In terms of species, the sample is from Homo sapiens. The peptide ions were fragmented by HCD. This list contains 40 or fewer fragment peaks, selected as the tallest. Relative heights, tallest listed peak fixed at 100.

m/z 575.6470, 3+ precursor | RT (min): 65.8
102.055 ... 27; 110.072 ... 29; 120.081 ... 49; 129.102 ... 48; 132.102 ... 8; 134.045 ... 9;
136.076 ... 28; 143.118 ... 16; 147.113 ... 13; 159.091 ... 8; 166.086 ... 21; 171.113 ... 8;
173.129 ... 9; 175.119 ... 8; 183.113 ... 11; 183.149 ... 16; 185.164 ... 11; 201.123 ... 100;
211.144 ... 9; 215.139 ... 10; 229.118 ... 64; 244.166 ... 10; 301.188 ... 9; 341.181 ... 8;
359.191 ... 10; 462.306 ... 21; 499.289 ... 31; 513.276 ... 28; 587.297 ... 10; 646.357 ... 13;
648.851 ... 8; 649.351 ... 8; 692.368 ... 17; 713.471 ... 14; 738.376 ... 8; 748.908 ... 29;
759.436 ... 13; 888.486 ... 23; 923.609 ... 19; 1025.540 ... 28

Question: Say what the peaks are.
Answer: a2 = 201.123, b2 = 229.118, F immonium = 120.081, y1-H2O = 129.102, y5 = 499.289, H immonium = 110.072, y14(2+) = 748.908, y9(2+) = 513.276, y9 = 1025.540, E immonium = 102.055, y8 = 888.486, y13(2+) = 692.368, y7 = 759.436, y1 = 147.113, y6 = 646.357, b6 = 587.297, y2 = 244.166, internal LSSA = 359.191, y3 = 301.188, y12(2+) 13C = 649.351, y12(2+) = 648.851

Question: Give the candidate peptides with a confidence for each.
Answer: VELSSAIHELFPTGPK, 99%

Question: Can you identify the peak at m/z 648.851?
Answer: The annotation at m/z 648.851 is y12(2+), which stands for the last 12 residues (SAIHELFPTGPK), charge 2+.